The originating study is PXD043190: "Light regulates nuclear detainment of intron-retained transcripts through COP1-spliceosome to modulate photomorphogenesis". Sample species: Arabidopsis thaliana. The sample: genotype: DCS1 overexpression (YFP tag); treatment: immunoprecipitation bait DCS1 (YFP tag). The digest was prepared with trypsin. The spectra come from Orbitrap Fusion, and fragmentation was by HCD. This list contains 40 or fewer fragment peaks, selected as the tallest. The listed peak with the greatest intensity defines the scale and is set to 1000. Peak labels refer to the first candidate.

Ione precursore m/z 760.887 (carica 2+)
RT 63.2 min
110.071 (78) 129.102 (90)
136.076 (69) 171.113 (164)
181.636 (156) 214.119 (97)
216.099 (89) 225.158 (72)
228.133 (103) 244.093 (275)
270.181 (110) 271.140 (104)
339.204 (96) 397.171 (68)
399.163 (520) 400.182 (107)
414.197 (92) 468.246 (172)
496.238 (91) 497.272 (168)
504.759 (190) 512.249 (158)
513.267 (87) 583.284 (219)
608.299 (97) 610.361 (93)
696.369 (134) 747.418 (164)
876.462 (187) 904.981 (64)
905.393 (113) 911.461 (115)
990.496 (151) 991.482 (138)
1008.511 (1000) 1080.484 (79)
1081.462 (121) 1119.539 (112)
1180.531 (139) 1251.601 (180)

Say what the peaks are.
* 399.163 = y3 +HEN
* 512.249 = y4 +I
* 583.284 = y5 +A
* 696.369 = y6 +L
* 911.461 = y8 +SQ
* 1008.511 = y9 +P
* 504.759 = y9++
* 1251.601 = y11 +NE
* 171.113 = b2 +IG
* 270.181 = b3 +V
* 513.267 = b5 +NE
* 244.093 = y2-H2O
* 990.496 = y9-H2O
* 991.482 = y9-NH3
* 1119.539 = y10-H2O
* 496.238 = b5-NH3
* 214.119 = internal-VN
* 216.099 = internal-SQ
* 271.140 = internal-GVN
* 400.182 = internal-GVNE
* 497.272 = internal-PSQLA
* 610.361 = internal-PSQLAI
* 110.071 = H immonium

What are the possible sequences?
* IGVNEPSQLAIHEN [99%]

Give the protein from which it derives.
Fructose-bisphosphate aldolase 6, cytosolic (FBA6, Q9SJQ9), residues 149 to 162.